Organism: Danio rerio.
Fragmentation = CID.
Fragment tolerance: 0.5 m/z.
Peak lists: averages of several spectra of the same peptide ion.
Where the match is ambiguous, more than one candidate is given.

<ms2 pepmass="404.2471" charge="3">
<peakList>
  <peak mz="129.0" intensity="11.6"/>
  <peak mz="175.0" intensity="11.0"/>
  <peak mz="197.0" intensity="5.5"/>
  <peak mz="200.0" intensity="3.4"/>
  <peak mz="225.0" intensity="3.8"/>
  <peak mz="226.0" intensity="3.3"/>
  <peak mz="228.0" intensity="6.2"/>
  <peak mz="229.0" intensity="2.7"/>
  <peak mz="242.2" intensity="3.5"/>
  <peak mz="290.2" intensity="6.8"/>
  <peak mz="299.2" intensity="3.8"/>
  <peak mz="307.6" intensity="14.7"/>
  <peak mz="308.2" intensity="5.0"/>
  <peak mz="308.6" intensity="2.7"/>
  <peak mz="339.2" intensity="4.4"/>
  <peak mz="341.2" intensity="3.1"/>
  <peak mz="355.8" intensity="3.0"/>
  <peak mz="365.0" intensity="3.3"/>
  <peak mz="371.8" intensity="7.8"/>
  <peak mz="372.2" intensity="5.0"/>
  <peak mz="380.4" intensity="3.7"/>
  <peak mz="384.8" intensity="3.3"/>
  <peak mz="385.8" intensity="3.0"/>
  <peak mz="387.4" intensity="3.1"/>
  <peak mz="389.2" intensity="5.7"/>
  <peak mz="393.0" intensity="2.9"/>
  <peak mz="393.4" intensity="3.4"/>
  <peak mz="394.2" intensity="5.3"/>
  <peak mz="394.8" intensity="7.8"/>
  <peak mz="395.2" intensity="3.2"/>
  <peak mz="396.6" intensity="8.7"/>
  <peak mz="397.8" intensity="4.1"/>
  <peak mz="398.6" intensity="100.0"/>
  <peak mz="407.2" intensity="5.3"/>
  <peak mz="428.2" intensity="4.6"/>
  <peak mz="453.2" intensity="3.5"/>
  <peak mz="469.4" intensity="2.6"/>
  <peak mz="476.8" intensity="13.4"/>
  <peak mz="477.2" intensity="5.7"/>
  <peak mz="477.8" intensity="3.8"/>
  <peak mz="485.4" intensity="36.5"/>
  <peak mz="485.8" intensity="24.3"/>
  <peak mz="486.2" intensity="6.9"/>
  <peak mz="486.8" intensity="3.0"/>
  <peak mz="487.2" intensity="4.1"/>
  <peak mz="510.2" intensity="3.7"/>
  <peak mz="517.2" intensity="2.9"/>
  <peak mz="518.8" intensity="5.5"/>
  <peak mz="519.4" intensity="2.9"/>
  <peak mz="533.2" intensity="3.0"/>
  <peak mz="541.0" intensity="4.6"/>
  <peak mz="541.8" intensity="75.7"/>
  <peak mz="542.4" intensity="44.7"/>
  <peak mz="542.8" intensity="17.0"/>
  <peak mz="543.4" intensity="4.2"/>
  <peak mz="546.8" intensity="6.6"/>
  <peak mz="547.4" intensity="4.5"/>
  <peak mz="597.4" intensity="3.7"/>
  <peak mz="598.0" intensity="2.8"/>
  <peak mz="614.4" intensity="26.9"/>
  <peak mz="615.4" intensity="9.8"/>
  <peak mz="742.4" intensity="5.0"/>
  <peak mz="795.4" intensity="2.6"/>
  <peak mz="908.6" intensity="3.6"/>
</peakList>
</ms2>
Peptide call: KINIKPQVDR - 99%
Theoretical neutral mass: 1209.7194 Da; Bond coverage: 8 of 9; Residues the ladder does not order: N3-I4
Ion assignments: 398.6 (precursor-H2O+++), 541.8 (y9++), 485.4 (y8++), 614.4 (y5), 307.6 (y5++), 175.0 (y1), 615.4 (y5 isotope), 371.8 (y6++), 290.2 (y2), 389.2 (y3), 742.4 (y6), 597.4 (b5), 242.2 (b2), 517.2 (y4), 469.4 (b4)